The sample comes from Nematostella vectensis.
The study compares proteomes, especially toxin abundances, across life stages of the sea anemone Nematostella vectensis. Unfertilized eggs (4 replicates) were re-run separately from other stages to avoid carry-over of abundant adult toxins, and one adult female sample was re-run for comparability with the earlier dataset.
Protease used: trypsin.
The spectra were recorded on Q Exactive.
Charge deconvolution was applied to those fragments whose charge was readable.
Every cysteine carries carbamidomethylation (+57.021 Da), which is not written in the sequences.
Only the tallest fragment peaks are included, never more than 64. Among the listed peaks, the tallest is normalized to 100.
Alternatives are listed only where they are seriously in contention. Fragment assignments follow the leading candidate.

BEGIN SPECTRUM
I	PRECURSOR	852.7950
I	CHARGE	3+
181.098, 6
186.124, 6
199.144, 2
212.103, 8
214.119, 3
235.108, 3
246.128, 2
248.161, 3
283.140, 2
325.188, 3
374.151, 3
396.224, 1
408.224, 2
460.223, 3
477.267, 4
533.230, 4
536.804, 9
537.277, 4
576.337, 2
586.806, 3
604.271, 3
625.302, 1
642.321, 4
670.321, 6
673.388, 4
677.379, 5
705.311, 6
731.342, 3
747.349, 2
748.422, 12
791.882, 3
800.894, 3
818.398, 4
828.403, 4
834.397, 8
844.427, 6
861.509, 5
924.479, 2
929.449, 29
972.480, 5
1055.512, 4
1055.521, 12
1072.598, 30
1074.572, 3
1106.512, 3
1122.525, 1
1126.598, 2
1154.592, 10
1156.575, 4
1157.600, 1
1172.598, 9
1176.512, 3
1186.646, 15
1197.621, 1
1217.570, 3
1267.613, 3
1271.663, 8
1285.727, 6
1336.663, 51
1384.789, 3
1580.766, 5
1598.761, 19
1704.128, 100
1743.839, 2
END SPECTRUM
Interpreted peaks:
y2+ +TK	248.161
y4+ +QT	477.267
y5+ +V	576.337
y6+ +T	677.379
y7+ +A	748.422
y8+ +I	861.509
y10+ +PN	1072.598
y10++	536.804
y11+ +N	1186.646
y12+ +V	1285.727
y13+ +V	1384.789
b6+	731.342
b7+ +I	844.427
b8+ +Q	972.480
b9++ +T	537.277
b10+ +V	1172.598
b10++	586.806
b11+ +V	1271.663
b9-H2O+	1055.521
b10-H2O+	1154.592
internal-PNI	325.188
internal-PNIA	396.224
Interpretation: ALKEECIQTVVVNPNIATVQTTK
Conf.: 0.99
Molecular formula: C110H190N30O37S | Calculated mass: 2555.3629 Da | Mass error: +0.1 ppm | Backbone bonds with an ion: 14 of 22 | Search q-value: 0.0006 | Precursor neutral mass: 2555.363 Da | Residues the ladder does not order: A1-C6, P14-N15, Q20-T21, T22-K23